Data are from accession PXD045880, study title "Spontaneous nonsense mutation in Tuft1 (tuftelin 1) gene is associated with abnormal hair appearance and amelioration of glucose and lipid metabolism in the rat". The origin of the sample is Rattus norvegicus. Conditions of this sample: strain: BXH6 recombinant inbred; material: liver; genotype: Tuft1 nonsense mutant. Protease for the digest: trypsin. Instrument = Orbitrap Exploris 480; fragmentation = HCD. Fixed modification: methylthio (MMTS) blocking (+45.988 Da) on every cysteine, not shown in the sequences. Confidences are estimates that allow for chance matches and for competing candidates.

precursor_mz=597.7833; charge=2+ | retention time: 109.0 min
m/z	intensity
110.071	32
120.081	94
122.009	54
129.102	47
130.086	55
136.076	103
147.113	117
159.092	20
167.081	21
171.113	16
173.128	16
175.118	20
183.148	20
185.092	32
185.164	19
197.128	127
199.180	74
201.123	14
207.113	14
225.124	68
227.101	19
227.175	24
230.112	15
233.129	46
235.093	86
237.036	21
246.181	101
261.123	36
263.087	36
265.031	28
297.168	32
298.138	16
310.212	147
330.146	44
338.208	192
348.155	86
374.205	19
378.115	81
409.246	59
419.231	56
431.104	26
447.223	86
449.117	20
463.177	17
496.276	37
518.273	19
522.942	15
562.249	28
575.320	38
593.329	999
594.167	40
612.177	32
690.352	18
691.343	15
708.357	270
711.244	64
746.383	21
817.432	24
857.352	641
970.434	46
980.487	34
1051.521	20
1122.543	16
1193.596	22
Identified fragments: {"y1": 147.11, "y2": 246.18, "y3": 409.25, "y4": 496.28, "y5": 593.33, "y5²⁺": 297.17, "y6": 708.36, "y7": 857.35, "y8": 970.43, "b2": 225.12, "b3": 338.21, "y1-H2O": 129.10, "y1-NH3": 130.09, "y5-H2O": 575.32, "y6-H2O": 690.35, "b2-H2O": 207.11, "a2": 197.13, "a3": 310.21, "PS-H2O internal": 167.08, "PS internal": 185.09, "IC-CO internal": 235.09, "CD-CO internal": 237.04, "IC internal": 263.09, "CD internal": 265.03, "PSY-H2O internal": 330.15, "PSY internal": 348.16, "ICD internal": 378.12, "PSYV internal": 447.22, "CDPS internal": 449.12, "immonium Y": 136.08}
Interpretation: [Gln->pyro-Glu]-QLICDPSYVK, 99%
Monoisotopic mass: 1193.5461 Da
Mass error: +5.0 ppm
Share of listed intensity explained: 78%
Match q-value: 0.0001
Measured neutral mass: 1193.552 Da
Probably co-isolated: LLPYLAAAYALDHFSK (3+), giving b2 227.18, y4 518.27, y6 746.38, y8 980.49, y9 1051.52, y11 1193.60